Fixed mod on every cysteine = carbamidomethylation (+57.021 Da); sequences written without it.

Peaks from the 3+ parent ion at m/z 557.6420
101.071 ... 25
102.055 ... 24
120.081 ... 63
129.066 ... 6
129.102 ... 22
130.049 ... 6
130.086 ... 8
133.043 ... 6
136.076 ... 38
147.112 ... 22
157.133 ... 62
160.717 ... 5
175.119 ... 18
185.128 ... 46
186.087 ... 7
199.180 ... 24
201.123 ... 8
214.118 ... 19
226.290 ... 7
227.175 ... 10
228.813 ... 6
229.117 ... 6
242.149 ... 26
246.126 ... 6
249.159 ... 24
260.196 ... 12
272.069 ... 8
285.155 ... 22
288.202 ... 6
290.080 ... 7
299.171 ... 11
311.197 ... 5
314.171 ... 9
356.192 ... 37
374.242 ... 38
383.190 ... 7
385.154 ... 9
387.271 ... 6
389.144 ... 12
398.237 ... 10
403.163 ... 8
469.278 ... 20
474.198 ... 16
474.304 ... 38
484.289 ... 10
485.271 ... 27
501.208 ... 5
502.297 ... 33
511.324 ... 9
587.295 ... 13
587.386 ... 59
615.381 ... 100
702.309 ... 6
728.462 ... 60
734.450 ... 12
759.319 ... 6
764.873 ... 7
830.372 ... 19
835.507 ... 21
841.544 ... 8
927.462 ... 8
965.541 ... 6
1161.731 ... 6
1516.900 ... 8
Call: ALECLDQLLLQNIK [0.99]
Elemental formula: C73H127N19O23S; Monoisotopic mass: 1669.9073 Da; Precursor error: -1.9 ppm; Explained intensity: 61%; Bond coverage: 12 of 13; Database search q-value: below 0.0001; Protein's organism: Mus musculus; Observed mass: 1669.904 Da
Peak identities:
| m/z | ion |
|---|---|
| 101.071 | Q immonium |
| 102.055 | E immonium |
| 129.102 | y_1-H2O |
| 130.086 | y_1-NH3 |
| 133.043 | C(cam) immonium |
| 147.112 | y_1 |
| 157.133 | a_2 |
| 185.128 | b_2 |
| 199.180 | int(LL-CO) |
| 201.123 | int(LD-CO) |
| 227.175 | int(LL) |
| 229.117 | int(LD) |
| 242.149 | int(QL) |
| 260.196 | y_2 |
| 272.069 | int(EC-H2O) |
| 290.080 | int(EC) |
| 314.171 | b_3 |
| 356.192 | int(LQN) |
| 374.242 | y_3 |
| 385.154 | int(LEC-H2O) |
| 403.163 | int(LEC) |
| 469.278 | int(LLQN) |
| 474.198 | b_4 |
| 484.289 | y_4-H2O |
| 485.271 | y_4-NH3 |
| 502.297 | y_4 |
| 587.295 | b_5 |
| 615.381 | y_5 |
| 702.309 | b_6 |
| 728.462 | y_6 |
| 830.372 | b_7 |
| 841.544 | y_7 |

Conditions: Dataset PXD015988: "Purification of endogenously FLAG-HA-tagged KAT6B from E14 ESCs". The sample derives from Mus musculus. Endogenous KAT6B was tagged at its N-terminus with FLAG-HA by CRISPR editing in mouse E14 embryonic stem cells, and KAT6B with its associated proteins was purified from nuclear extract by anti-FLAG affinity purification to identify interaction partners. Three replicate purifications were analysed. Sample details: strain: E14 embryonic stem cells; material: nuclear extract; genotype: endogenous N-terminal FLAG-HA-tagged Kat6b; treatment: FLAG affinity purification, bait KAT6B; extract: anti-FLAG pull-down eluate, in-gel trypsin digest. The digest was prepared with trypsin. Instrument: Orbitrap Fusion Lumos (fragmentation by HCD).